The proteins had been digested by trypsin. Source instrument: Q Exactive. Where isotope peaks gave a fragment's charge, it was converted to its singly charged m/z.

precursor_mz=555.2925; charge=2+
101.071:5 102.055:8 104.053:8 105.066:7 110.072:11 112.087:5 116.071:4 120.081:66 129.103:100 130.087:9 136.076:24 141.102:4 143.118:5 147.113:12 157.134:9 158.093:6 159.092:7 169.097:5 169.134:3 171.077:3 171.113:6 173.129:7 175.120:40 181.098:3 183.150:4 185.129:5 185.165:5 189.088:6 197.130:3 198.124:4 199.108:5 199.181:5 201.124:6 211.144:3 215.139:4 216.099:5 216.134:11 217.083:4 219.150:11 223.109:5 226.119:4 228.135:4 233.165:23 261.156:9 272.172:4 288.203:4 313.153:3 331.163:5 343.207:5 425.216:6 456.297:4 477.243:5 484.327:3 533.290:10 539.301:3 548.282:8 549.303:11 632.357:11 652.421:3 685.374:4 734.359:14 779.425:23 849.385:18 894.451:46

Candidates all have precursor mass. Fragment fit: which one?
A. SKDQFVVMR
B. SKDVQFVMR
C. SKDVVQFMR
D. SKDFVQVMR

D

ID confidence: 99%
Peaks accounted for:
175.120 → y1+
533.290 → y4+
632.357 → y5+
779.425 → y6+
894.451 → y7+
216.134 → b2+
331.163 → b3+
158.093 → y1-NH3+
198.124 → b2-H2O+
199.108 → b2-NH3+
313.153 → b3-H2O+
101.071 → imm(Q)
104.053 → imm(M)
112.087 → imm(R-NH3)
120.081 → imm(F)